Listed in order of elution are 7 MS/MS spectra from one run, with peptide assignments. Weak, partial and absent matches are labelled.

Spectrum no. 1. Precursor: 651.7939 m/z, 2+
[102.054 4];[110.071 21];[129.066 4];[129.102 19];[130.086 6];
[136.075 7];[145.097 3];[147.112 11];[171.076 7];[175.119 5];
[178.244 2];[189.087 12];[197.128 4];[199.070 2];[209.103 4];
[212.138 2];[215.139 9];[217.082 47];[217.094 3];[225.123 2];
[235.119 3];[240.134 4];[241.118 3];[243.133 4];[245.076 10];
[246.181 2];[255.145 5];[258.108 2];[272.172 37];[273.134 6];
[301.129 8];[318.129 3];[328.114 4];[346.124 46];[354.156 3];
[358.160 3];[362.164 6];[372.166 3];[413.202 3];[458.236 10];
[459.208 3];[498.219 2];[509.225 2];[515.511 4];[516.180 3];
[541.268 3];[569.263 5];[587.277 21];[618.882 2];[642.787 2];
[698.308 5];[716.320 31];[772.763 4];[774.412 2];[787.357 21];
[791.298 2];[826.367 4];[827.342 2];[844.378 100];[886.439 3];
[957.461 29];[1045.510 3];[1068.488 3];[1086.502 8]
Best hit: TDELGAEEGEPR (very strong)
Molecular formula: C52H83N15O24 | Observed mass: 1301.573 Da | Order taken from the database: T1-D2, A6-E8, G9-E10
What each peak is: 102.054 = immonium E, 129.066 = internal-GA, 175.119 = y1, 189.087 = a2, 199.070 = b2-H2O, 215.139 = internal-EL-CO, 217.082 = b2, 225.123 = internal-EL-H2O, 243.133 = internal-EL, 245.076 = internal-DE, 255.145 = y2-NH3, 258.108 = internal-GAE, 272.172 = y2, 318.129 = a3, 328.114 = b3-H2O, 346.124 = b3, 358.160 = internal-DEL, 458.236 = y4, 459.208 = b4, 498.219 = b5-H2O, 642.787 = parent-H2O²⁺, 787.357 = y7, 826.367 = y8-H2O, 827.342 = b8-H2O, 844.378 = y8, 957.461 = y9, 1068.488 = y10-H2O, 1086.502 = y10

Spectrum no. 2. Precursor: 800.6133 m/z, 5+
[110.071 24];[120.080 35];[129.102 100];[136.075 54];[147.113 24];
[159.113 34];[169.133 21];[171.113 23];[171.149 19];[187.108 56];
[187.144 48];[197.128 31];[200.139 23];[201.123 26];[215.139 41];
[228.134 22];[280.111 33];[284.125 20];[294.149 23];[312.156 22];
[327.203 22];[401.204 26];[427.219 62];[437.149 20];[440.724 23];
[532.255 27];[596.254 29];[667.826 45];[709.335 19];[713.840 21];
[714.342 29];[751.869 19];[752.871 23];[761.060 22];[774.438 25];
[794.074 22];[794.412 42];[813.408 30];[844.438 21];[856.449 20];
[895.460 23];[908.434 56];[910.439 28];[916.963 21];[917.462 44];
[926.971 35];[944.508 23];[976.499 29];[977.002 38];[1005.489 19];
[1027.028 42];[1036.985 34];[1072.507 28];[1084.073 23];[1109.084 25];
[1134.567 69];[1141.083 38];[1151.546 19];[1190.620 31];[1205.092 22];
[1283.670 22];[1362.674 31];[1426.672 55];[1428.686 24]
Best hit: LTGMSM[+31.9898]RVPTLDVSVVDLTVNLAKPAKYEEIC[+57.0215]AAM[+15.9949]K (very weak); or LTGM[+31.9898]SMRVPTLDVSVVDLTVNLAKPAKYEEIC[+57.0215]AAM[+15.9949]K (very weak)
The doubt is over which residue is modified.
Observed mass: 3998.030 Da
What each peak is, assuming the first: 129.102 = y1-H2O, 136.075 = immonium Y, 147.113 = y1, 187.144 = a2, 197.128 = b2-H2O, 215.139 = b2, 294.149 = y2, 327.203 = internal-VNL, 401.204 = internal-DVSV, 427.219 = internal-PTLD, 532.255 = y5-CH4SO, 596.254 = y5, 667.826 = b12²⁺, 709.335 = y6, 713.840 = y12²⁺, 714.342 = y12²⁺ 13C, 751.869 = b14-H2O²⁺, 761.060 = y20³⁺, 794.074 = y21³⁺, 794.412 = y21³⁺ 13C, 813.408 = y14²⁺, 908.434 = b8, 917.462 = b17²⁺, 926.971 = y16²⁺, 944.508 = y17-CH4SO²⁺, 976.499 = y17²⁺, 977.002 = y17²⁺ 13C, 1005.489 = b9, 1027.028 = y18²⁺, 1109.084 = y20-CH4SO²⁺, 1141.083 = y20²⁺, 1190.620 = y21²⁺, 1283.670 = y23²⁺, 1362.674 = y12-CH4SO, 1426.672 = y12

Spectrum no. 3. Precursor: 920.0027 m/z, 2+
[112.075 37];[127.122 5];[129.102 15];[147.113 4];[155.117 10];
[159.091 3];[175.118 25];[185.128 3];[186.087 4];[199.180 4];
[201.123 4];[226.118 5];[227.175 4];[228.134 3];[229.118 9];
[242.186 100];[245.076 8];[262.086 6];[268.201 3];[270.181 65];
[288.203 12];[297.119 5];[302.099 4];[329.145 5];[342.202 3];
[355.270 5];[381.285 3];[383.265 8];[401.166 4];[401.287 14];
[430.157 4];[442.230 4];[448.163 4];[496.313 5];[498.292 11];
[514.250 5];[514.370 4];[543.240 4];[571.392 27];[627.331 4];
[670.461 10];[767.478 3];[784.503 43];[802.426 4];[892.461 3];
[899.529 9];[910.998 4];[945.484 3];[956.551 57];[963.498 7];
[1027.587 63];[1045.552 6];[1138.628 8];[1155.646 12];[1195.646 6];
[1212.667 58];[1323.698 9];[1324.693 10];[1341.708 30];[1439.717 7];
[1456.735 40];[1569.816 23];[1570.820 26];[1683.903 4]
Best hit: K[+27.9949]LLDEGQAGDNVGLLLR (strong)
Molecular formula: C79H135N23O27 | Organism: Prevotella intermedia | Observed mass: 1837.991 Da | Order taken from the database: K1-L2
What each peak is: 129.102 = a1, 175.118 = y1, 186.087 = internal-GQ, 199.180 = internal-LL-CO, 201.123 = internal-LD-CO, 227.175 = internal-LL, 229.118 = internal-LD, 242.186 = a2, 245.076 = internal-DE, 270.181 = b2, 288.203 = y2, 302.099 = internal-DEG, 329.145 = internal-DNV, 342.202 = internal-LLD, 355.270 = a3, 383.265 = b3, 401.287 = y3, 430.157 = internal-DEGQ, 442.230 = b8²⁺, 498.292 = b4, 514.370 = y4, 571.392 = y5, 627.331 = b5, 670.461 = y6, 767.478 = y7-NH3, 784.503 = y7, 899.529 = y8, 910.998 = parent-H2O²⁺, 956.551 = y9, 1027.587 = y10, 1138.628 = y11-NH3, 1155.646 = y11, 1195.646 = y12-NH3, 1212.667 = y12, 1323.698 = y13-H2O, 1324.693 = y13-NH3, 1341.708 = y13, 1439.717 = y14-NH3, 1456.735 = y14, 1569.816 = y15, 1570.820 = y15 13C

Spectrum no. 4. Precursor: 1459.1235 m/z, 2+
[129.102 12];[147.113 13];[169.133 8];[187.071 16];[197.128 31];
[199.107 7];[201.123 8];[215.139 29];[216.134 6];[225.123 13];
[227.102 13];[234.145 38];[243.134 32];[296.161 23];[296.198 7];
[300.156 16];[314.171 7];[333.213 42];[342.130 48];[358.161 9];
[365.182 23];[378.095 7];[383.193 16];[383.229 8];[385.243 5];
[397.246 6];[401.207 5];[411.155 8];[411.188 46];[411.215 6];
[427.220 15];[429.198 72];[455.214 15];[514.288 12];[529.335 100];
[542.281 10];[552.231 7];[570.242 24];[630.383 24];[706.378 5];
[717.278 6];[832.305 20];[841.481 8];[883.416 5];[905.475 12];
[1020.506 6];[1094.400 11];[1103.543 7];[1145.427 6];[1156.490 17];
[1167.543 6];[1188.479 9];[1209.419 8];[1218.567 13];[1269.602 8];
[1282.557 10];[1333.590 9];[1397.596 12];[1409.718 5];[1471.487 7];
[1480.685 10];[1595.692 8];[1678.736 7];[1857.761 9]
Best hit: EIADIPEDIDM[+15.9949]DFDDMDM[+31.9898]QTPVVSK (weak); or EIADIPEDIDM[+15.9949]DFDDM[+31.9898]DMQTPVVSK (very weak)
The doubt is over which residue is modified.
Observed mass: 2916.232 Da
What each peak is, assuming the first: 129.102 = y1-H2O, 147.113 = y1, 169.133 = internal-PV-CO, 187.071 = internal-AD, 197.128 = internal-PV, 199.107 = internal-TP, 215.139 = a2, 216.134 = y2-H2O, 225.123 = b2-H2O, 227.102 = internal-PE, 234.145 = y2, 243.134 = b2, 296.161 = b3-H2O, 296.198 = internal-PVV, 300.156 = internal-IAD, 314.171 = b3, 333.213 = y3, 342.130 = internal-PED, 358.161 = internal-EDI, 378.095 = internal-DM[+15.9949]D, 383.229 = internal-PVVS, 397.246 = internal-TPVV, 411.188 = b4-H2O, 429.198 = b4, 455.214 = internal-DIPE, 514.288 = a5, 529.335 = y5, 542.281 = b5, 570.242 = internal-PEDID, 630.383 = y6, 717.278 = internal-PEDIDM[+15.9949], 1156.490 = y20-CH4SO²⁺, 1167.543 = y10, 1188.479 = y20²⁺, 1282.557 = y11, 1397.596 = y12, 1857.761 = y16-CH4SO

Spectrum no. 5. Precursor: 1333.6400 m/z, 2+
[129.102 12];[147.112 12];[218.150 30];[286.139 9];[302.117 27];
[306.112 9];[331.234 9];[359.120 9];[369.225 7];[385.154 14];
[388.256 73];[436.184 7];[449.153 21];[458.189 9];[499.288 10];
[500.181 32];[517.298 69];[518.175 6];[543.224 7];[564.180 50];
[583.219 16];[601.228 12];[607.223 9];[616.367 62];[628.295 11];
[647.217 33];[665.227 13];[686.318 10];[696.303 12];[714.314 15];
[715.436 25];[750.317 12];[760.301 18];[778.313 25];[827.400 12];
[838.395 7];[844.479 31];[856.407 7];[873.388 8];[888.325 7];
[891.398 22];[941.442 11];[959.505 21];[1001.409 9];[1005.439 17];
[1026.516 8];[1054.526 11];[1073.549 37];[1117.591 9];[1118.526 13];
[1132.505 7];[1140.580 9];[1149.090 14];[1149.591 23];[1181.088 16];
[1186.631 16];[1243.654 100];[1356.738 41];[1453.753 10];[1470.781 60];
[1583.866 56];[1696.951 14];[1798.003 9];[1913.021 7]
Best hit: ASM[+15.9949]PGMM[+31.9898]DTILNLGLNDEVVEGLAK (weak); or ASM[+15.9949]PGM[+31.9898]MDTILNLGLNDEVVEGLAK (very weak); or ASMPGM[+31.9898]M[+15.9949]DTILNLGLNDEVVEGLAK (very weak)
The doubt is over which residue is modified.
Observed mass: 2665.265 Da
What each peak is, assuming the first: 129.102 = y1-H2O, 147.112 = y1, 218.150 = y2, 286.139 = internal-VEG, 302.117 = internal-M[+15.9949]PG, 306.112 = b3, 331.234 = y3, 359.120 = internal-NDE, 385.154 = b4-H2O, 388.256 = y4, 449.153 = internal-PGMM[+31.9898], 458.189 = internal-NDEV, 499.288 = y5-H2O, 517.298 = y5, 564.180 = internal-PGMM[+31.9898]D, 616.367 = y6, 665.227 = internal-PGMM[+31.9898]DT, 715.436 = y7, 844.479 = y8, 959.505 = y9, 1073.549 = y10, 1132.505 = b11-CH4SO, 1181.088 = y22²⁺, 1186.631 = y11, 1243.654 = y12, 1356.738 = y13, 1453.753 = y14-NH3, 1470.781 = y14, 1583.866 = y15, 1696.951 = y16, 1798.003 = y17, 1913.021 = y18

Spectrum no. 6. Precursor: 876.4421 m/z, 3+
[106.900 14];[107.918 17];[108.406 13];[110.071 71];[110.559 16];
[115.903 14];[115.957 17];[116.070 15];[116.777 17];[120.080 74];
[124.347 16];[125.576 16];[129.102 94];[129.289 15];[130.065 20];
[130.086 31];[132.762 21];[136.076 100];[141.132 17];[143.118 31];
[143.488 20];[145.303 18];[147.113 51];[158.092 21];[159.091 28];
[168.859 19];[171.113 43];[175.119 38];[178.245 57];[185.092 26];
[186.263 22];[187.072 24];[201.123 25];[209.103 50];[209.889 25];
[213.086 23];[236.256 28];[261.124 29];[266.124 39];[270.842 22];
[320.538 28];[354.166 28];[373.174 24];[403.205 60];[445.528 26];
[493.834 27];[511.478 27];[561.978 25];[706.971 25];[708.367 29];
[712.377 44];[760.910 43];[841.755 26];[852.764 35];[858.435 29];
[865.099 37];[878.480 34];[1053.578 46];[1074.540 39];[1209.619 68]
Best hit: AHGNVFNMLLQVLDEGRLTDGNGR at M+1 (moderate)
Observed mass: 2626.304 Da (M+1 peak)
What each peak is: 110.071 = immonium H, 120.080 = immonium F, 158.092 = y1-NH3, 175.119 = y1, 209.103 = b2, 266.124 = b3, 403.205 = y4, 878.480 = y16²⁺, 1074.540 = y10, 1209.619 = y22²⁺

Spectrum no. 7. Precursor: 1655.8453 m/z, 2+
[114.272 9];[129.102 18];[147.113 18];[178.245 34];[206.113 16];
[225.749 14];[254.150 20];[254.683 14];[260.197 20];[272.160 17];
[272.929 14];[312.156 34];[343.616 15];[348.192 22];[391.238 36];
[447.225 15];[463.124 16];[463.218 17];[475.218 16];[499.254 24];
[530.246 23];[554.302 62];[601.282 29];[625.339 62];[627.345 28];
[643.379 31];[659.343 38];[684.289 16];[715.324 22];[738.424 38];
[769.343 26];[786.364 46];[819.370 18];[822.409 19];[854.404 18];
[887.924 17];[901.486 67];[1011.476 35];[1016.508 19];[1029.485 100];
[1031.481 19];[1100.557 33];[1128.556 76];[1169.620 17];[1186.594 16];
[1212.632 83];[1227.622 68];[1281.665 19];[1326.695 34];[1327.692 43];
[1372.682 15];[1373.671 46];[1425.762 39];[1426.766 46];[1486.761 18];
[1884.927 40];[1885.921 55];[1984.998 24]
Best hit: ASLEEANAKDVVVVGINDLC[+57.0215]PVDYLAYMLK at M+1 (very strong)
Molecular formula: C147H237N35O47S2 | Observed mass: 3309.676 Da (M+1 peak) | Order taken from the database: A1-L3, K9-D10, G15-C20, P21-V22
What each peak is: 129.102 = y1-H2O, 147.113 = y1, 254.150 = b3-H2O, 260.197 = y2, 272.160 = b3, 312.156 = internal-PVD, 348.192 = internal-YLA, 391.238 = y3, 463.218 = internal-DYLA, 475.218 = internal-PVDY, 530.246 = b5, 554.302 = y4, 601.282 = b6, 625.339 = y5, 659.343 = internal-PVDYLA, 715.324 = b7, 738.424 = y6, 769.343 = b8-NH3, 786.364 = b8, 901.486 = y7, 1011.476 = b10-H2O, 1016.508 = y8, 1029.485 = b10, 1100.557 = a11, 1128.556 = b11, 1212.632 = y10, 1227.622 = b12, 1326.695 = b13, 1327.692 = b13 13C, 1425.762 = b14, 1426.766 = b14 13C, 1884.927 = y16, 1885.921 = y16 13C

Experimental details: The sample comes from Prevotella intermedia ATCC 25611 = DSM 20706. Recorded for this sample: strain: ATCC 25611; medium: brain-heart infusion and tryptic soy broth with hemin, vitamin K and cysteine; time: 24 h growth. The digesting enzyme was trypsin. Instrument for these spectra: Orbitrap Fusion Lumos.